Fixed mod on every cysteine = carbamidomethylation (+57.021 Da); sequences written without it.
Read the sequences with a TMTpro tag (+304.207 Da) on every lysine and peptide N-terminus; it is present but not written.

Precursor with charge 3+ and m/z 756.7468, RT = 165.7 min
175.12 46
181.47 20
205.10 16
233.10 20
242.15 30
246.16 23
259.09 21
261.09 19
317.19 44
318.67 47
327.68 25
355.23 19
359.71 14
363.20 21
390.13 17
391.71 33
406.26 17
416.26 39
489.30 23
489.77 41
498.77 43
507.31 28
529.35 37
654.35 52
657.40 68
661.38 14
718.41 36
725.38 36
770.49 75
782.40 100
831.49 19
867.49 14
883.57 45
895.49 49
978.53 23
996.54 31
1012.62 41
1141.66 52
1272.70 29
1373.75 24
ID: TTM[Oxidation]AGLTMEELIQLVAAR
Match confidence: high, 99%
Elemental formula: C91[13C]7H171N23[15N]2O31S2
Share of listed intensity explained: 82%
Marked peaks: 175.12 (y1), 205.10 (int(TM-28)), 233.10 (int(TM)), 242.15 (int(IQ)), 246.16 (y2), 259.09 (int(EE)), 261.09 (int(ME)), 317.19 (y3), 355.23 (int(LIQ)), 390.13 (int(MEE)), 406.26 (b1), 416.26 (y4), 489.30 (b2-18), 507.31 (b2), 529.35 (y5), 654.35 (b3), 657.40 (y6), 661.38 (b4-64), 718.41 (b5-64), 725.38 (b4), 770.49 (y7), 782.40 (b5), 831.49 (b6-64), 867.49 (a6), 883.57 (y8), 895.49 (b6), 978.53 (b7-18), 996.54 (b7), 1012.62 (y9), 1141.66 (y10), 1272.70 (y11), 1373.75 (y12)

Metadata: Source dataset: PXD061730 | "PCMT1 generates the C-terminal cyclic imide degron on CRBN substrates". Organisms in this study: Homo sapiens and Mus musculus. The sample: run type: fraction series; material: hippocampus; tmt channels: wild type and Crbn knockout mice (4 each); fraction: 7. Digestion protease: trypsin. Instrument: Orbitrap Eclipse; fragmentation: HCD.